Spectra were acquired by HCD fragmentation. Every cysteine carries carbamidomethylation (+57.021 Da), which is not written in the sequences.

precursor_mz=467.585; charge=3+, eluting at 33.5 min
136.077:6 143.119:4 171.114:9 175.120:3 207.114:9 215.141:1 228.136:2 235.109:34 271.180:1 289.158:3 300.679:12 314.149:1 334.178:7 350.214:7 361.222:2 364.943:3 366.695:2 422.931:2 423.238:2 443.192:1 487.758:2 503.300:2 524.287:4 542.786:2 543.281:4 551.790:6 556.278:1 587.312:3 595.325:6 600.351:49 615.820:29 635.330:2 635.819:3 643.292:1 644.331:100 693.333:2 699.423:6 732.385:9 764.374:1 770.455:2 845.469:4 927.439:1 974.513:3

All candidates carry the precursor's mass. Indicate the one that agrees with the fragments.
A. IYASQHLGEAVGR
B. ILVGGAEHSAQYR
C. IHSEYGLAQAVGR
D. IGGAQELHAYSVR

The answer is IGGAQELHAYSVR, option D. Matched b and y ions stand at 2 for A, 2 for B, 2 for C and 17 for D.

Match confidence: very high, 99%
Peak identities: y1 = 175.120, y3 = 361.222, y4 = 524.287, y5 = 595.325, y6 = 732.385, y6²⁺ = 366.695, y7 = 845.469, y7²⁺ = 423.238, y8 = 974.513, y8²⁺ = 487.758, y9²⁺ = 551.790, y10²⁺ = 587.312, y11²⁺ = 615.820, y12²⁺ = 644.331, b2 = 171.114, b3 = 228.136, b6 = 556.278, y5-H2O²⁺ = 289.158, y9-H2O²⁺ = 542.786, y9-NH3²⁺ = 543.281, y12-H2O²⁺ = 635.330, y12-NH3²⁺ = 635.819, a2 = 143.119, internal-AY-CO = 207.114, internal-AY = 235.109, internal-GGAQ = 314.149, Y immonium = 136.077